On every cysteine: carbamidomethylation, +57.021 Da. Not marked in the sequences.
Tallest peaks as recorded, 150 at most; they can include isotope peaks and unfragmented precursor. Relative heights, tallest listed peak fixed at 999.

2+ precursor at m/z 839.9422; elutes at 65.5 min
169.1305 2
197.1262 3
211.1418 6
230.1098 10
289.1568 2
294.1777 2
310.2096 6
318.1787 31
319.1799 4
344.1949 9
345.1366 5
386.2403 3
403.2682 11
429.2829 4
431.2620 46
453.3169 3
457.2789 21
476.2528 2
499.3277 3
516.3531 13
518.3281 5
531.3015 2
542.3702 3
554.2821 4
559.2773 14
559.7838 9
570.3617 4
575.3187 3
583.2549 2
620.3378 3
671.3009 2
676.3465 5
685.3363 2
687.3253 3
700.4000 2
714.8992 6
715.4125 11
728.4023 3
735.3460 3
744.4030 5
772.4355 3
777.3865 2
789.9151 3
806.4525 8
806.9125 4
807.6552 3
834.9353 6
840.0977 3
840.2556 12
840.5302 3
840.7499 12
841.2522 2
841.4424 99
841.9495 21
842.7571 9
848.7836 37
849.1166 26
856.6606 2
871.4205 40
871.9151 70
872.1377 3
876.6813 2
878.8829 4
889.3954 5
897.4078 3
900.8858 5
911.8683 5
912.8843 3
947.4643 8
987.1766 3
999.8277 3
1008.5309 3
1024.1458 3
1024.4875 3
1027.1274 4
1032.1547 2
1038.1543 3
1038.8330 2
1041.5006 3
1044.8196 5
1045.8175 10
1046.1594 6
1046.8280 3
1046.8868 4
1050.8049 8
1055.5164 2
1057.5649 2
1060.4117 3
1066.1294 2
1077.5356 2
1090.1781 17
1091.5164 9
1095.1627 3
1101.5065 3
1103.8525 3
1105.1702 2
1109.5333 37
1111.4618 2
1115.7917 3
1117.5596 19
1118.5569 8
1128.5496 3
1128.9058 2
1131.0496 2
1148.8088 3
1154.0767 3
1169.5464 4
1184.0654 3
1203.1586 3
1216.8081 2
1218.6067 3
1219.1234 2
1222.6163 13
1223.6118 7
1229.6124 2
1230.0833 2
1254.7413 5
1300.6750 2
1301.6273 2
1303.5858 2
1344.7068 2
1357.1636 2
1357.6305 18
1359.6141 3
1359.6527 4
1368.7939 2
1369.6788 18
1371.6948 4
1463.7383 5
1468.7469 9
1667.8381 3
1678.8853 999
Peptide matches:
1. IPVFLYSDAALAENR, probability 0.60
Precursor neutral mass: 1677.870 Da
Annotation: 1678.8853 = precursor | 1109.5333 = y10 | 457.2789 = b4 | 1369.6788 = y12 | 1222.6163 = y11 | 715.4125 = b6-H2O | 1468.7469 = y13 | 1091.5164 = y10-H2O | 1223.6118 = y11 isotope | 310.2096 = b3 | 211.1418 = b2 | 744.4030 = y7 | 676.3465 = y12-H2O²⁺ | 570.3617 = b5 | 429.2829 = a4 | 542.3702 = a5 | 685.3363 = y12²⁺ | 289.1568 = y2

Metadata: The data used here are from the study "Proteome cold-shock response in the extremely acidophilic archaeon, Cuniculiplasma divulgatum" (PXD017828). Organism(s): Cuniculiplasma divulgatum. Recorded for this sample: strain: S5 (JCM 30642T); material: cells; medium: modified DSMZ medium 88. Proteolytic enzyme: trypsin.